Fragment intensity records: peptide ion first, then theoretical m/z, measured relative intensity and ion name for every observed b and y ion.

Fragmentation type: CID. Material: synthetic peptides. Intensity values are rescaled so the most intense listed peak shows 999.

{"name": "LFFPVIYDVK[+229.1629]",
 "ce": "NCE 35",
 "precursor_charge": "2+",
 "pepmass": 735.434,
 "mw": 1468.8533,
 "moz": [261.160,376.276,408.228,475.344,483.297,531.823,590.371,604.349,605.358,717.433,753.434,866.518,880.497,965.587,995.524,1062.640,1094.592,1209.708],
 "h": [100,260,130,110,10,999,210,240,959,659,779,280,190,10,60,549,180,100],
 "ion": ["b2","y1","b3","y2","y6 2+","y7 2+","y3","b5","y8 2+","b6","y4","y5","b7","y6","b8","y7","b9","y8"]}

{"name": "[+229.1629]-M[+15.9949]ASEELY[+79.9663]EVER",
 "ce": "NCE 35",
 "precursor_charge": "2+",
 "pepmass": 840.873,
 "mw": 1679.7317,
 "moz": [304.162,377.206,403.230,444.697,448.243,532.273,535.275,664.317,775.302,793.360,888.386,906.444,1017.429,1146.471,1149.474,1233.504,1278.516,1304.541,1377.585,1506.627],
 "h": [40,110,180,20,80,40,30,150,120,999,240,100,20,50,30,130,120,190,40,130],
 "ion": ["y2","b1","y3","y6 2+","b2","y4","b3","b4","y5","b5","y6","b6","y7","y8","b7","y9","b8","y10","b9","b10"]}

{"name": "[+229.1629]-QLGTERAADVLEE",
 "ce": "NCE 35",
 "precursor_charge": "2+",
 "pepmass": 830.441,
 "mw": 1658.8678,
 "moz": [358.229,457.766,471.313,528.334,528.804,586.317,629.382,635.851,675.320,692.393,746.357,756.915,758.425,902.458,914.526,1031.500,1056.600,1132.548,1171.627,1189.570,1270.695,1302.654,1383.779],
 "h": [85,42,64,64,64,999,106,255,42,340,21,935,128,85,42,42,42,21,64,85,42,106,21],
 "ion": ["b1","b6 2+","b2","b3","b8 2+","b9 2+","b4","b10 2+","y6","b11 2+","y7","b12 2+","b5","y8","b6","y9","b8","y10","b9","y11","b10","y12","b11"]}

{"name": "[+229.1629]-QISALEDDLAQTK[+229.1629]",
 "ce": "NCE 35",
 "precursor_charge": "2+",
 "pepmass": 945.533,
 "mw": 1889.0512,
 "moz": [358.229,376.276,471.313,477.323,558.345,605.382,629.382,631.346,676.419,742.466,789.503,871.509,904.530,986.536,1019.557,1101.562,1148.600,1214.647,1261.684,1285.684,1332.721,1413.742,1419.753,1514.790,1532.837],
 "h": [444,247,370,321,296,259,382,12,296,469,999,432,826,666,432,925,432,296,382,271,271,210,592,160,395],
 "ion": ["b1","y1","b2","y2","b3","y3","b4","y9 2+","y4","b5","y5","b6","y6","b7","y7","b8","y8","b9","y9","b10","y10","b11","y11","b12","y12"]}

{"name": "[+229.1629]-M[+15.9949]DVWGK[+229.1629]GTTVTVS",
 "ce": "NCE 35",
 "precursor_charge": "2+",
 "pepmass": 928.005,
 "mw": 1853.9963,
 "moz": [377.206,492.233,591.301,596.333,624.844,664.351,675.368,682.393,725.892,775.426,777.380,825.950,834.402,875.484,1021.609,1078.631,1191.660,1264.710,1363.778,1478.805,1549.845],
 "h": [30,100,50,60,30,20,80,50,250,490,100,779,569,999,40,140,50,110,190,50,10],
 "ion": ["b1","b2","b3","b6 2+","b7 2+","y7","b8 2+","y11 2+","b9 2+","b10 2+","b4","b11 2+","b5","b12 2+","y8","y9","b6","y10","y11","y12","b10"]}

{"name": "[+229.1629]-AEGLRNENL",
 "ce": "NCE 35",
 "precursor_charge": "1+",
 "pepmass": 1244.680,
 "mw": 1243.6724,
 "moz": [430.250,487.271,600.355,645.331,756.457,758.416,815.437,870.500,944.480,999.542,1113.585],
 "h": [60,60,90,40,200,30,999,170,50,719,340],
 "ion": ["b2","b3","b4","y5","b5","y6","y7","b6","y8","b7","b8"]}

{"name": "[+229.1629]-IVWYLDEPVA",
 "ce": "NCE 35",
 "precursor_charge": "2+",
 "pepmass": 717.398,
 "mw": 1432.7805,
 "moz": [286.176,343.254,415.219,442.323,530.246,628.402,643.330,791.465,806.393,904.549,992.472,1019.576,1091.541,1148.619],
 "h": [349,72,48,96,72,169,84,108,72,337,36,132,12,999],
 "ion": ["y3","b1","y4","b2","y5","b3","y6","b4","y7","b5","y8","b6","y9","b7"]}

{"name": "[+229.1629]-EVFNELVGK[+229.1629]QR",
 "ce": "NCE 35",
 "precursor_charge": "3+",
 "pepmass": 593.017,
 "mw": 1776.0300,
 "moz": [175.119,303.178,330.721,359.213,408.766,458.281,465.308,529.830,586.851,605.350,660.435,709.919,717.457,719.393,737.937,801.966,816.525,848.435,929.609,961.519,1060.588,1117.609,1172.695,1319.763],
 "h": [40,30,10,160,100,160,999,50,300,100,210,350,190,190,240,380,130,599,50,130,60,10,10,10],
 "ion": ["y1","y2","y3 2+","b1","y5 2+","b2","y6 2+","y7 2+","y8 2+","b3","y3","y10 2+","y4","b4","b9 2+","b10 2+","y5","b5","y6","b6","b7","b8","y8","y9"]}

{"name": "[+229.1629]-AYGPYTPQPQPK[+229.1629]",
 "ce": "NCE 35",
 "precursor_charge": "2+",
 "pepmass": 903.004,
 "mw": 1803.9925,
 "moz": [301.207,376.276,462.279,464.271,473.328,521.292,601.387,618.345,671.372,698.440,752.904,781.408,826.498,882.456,923.551,1024.599,1107.567,1187.662,1204.620,1284.715,1332.679,1341.736,1504.800],
 "h": [80,60,20,180,999,210,20,10,30,849,10,230,20,799,719,140,569,20,10,170,490,190,110],
 "ion": ["b1","y1","y6 2+","b2","y2","b3","y3","b4","y10 2+","y4","y11 2+","b5","y5","b6","y6","y7","b8","y8","b9","y9","b10","y10","y11"]}

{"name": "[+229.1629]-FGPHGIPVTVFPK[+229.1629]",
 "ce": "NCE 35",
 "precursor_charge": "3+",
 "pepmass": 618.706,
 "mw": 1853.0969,
 "moz": [237.168,310.702,334.690,363.200,376.276,377.239,410.760,419.742,434.260,468.269,473.328,508.821,517.803,531.313,568.327,668.372,691.395,719.465,725.393,739.922,820.513,838.477,919.581,1016.634],
 "h": [20,30,60,290,290,40,20,410,10,40,999,649,310,10,230,40,879,130,20,10,160,589,20,200],
 "ion": ["y2 2+","y3 2+","b4 2+","b5 2+","y1","b1","y5 2+","b6 2+","b2","b7 2+","y2","y7 2+","b8 2+","b3","b9 2+","b4","b11 2+","y4","b5","b12 2+","y5","b6","y6","y7"]}

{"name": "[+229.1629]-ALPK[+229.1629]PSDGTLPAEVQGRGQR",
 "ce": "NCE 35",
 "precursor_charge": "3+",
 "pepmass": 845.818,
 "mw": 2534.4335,
 "moz": [301.207,360.199,400.728,414.291,434.805,500.768,511.344,526.847,549.294,573.322,584.361,605.836,656.360,663.395,684.871,701.380,719.937,742.384,768.464,800.449,803.982,834.427,868.602,918.038,929.491,965.655,982.067,1000.528,1010.578,1013.056,1052.687,1061.582,1088.628,1097.581,1117.139,1118.124,1167.714,1181.168,1325.783,1368.734,1438.867,1535.920,1736.000],
 "h": [70,30,50,110,40,40,10,20,100,20,330,30,20,90,999,60,130,30,30,60,90,220,130,20,10,10,30,20,50,40,180,180,70,70,20,110,529,180,10,140,20,30,10],
 "ion": ["b1","y3","y7 2+","b2","b4 2+","y9 2+","b3","b6 2+","y10 2+","y5","b7 2+","y11 2+","y12 2+","b9 2+","y13 2+","y6","b10 2+","y14 2+","b11 2+","y7","b12 2+","y16 2+","b4","b14 2+","y8","b5","b15 2+","y9","b16 2+","y17 2+","b6","y18 2+","b17 2+","y10","b18 2+","y19 2+","b7","b19 2+","b9","y13","b10","b11","b13"]}